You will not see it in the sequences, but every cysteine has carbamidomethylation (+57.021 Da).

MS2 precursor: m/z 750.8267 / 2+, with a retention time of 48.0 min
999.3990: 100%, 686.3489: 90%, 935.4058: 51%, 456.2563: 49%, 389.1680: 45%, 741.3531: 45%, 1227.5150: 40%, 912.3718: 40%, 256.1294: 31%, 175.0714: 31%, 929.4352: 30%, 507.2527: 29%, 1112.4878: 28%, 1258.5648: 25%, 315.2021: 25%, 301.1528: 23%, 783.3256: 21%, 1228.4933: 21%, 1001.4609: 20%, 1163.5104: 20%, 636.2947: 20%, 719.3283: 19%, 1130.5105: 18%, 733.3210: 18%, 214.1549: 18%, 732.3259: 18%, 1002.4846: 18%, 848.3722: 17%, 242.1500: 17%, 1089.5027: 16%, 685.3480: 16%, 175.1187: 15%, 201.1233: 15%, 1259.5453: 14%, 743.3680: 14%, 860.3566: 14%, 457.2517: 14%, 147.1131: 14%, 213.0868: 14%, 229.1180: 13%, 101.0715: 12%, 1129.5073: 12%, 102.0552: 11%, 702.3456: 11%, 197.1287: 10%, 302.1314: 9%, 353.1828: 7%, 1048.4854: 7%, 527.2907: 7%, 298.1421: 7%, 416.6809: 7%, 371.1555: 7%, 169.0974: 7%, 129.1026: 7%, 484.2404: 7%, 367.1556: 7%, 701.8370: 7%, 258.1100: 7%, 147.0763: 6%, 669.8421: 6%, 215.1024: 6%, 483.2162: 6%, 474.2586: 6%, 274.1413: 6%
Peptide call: SSVDLSEM[+15.9949]EGSSTR (confidence 99%)
PTMs: oxidation on M8; Chemical formula: C57H97N17O28S; Calculated monoisotopic mass: 1499.6410 Da; Matched intensity: 43%; Protein: Leucine zipper protein 1 (LUZP1, A0A8V0YPS1); Location: 971-984; Neutral mass: 1499.639 Da
Fragment matches: 175.12 (y1 +R); 507.25 (y5); 636.29 (y6 +E); 783.33 (y7 +M[+15.9949]); 912.37 (y8 +E); 999.40 (y9 +S); 1112.49 (y10 +L); 1227.52 (y11 +D); 175.07 (b2 +SS); 274.14 (b3 +V); 389.17 (b4 +D); 719.33 (y7-CH4SO); 848.37 (y8-CH4SO); 935.41 (y9-CH4SO); 1048.49 (y10-CH4SO); 1163.51 (y11-CH4SO); 256.13 (b3-H2O); 371.16 (b4-H2O); 484.24 (b5-H2O); 147.08 (a2); 102.06 (imm E)

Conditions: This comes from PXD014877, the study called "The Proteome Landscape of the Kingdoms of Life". Sample details: organism: Gallus gallus; fraction: high-pH fraction 7. The sample was digested using trypsin. The peptide ions were fragmented by HCD; the mass spectrometer was Q Exactive.